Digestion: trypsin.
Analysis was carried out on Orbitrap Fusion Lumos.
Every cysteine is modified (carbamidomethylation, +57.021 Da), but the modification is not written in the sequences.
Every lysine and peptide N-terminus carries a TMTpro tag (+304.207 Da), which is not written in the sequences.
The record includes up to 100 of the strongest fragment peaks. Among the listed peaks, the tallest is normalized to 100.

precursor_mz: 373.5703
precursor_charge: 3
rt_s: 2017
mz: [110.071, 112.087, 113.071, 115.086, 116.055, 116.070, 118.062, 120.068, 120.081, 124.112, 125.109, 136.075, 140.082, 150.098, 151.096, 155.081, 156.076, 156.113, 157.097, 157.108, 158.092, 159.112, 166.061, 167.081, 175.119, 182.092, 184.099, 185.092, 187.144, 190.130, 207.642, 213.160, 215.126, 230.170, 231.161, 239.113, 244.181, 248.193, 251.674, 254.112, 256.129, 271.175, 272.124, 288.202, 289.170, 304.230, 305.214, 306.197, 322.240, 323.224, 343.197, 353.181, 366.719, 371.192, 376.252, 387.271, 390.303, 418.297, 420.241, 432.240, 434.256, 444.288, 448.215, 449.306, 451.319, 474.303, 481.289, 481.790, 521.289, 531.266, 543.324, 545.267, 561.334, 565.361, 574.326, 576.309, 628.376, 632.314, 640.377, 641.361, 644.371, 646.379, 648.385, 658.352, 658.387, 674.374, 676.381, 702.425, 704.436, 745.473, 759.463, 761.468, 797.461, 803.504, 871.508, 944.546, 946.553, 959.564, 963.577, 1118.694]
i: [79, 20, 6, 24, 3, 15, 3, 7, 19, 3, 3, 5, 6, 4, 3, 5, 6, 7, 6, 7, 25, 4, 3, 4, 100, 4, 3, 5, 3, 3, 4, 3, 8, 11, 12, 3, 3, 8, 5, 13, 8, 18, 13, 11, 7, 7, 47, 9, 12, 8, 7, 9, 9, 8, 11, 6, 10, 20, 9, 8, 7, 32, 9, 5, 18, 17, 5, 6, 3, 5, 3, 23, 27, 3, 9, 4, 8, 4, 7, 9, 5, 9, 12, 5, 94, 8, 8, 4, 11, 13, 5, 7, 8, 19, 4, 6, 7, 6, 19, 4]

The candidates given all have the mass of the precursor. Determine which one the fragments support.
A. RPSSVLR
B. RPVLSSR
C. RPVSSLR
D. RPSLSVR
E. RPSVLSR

Candidate A.

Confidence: 99%
Marked peaks:
m/z 112.087: imm R-NH3
m/z 157.108: y1-H2O
m/z 158.092: y1-NH3
m/z 175.119: y1
m/z 231.161: b1++
m/z 254.112: int. PSS-H2O
m/z 271.175: y2-NH3
m/z 272.124: int. PSS
m/z 288.202: y2
m/z 305.214: whole tag
m/z 366.719: b4++
m/z 371.192: int. PSSV
m/z 387.271: y3
m/z 474.303: y4
m/z 543.324: y5-H2O
m/z 561.334: y5
m/z 628.376: b3-NH3
m/z 640.377: y6-H2O
m/z 641.361: y6-NH3
m/z 658.387: y6
m/z 1118.694: prec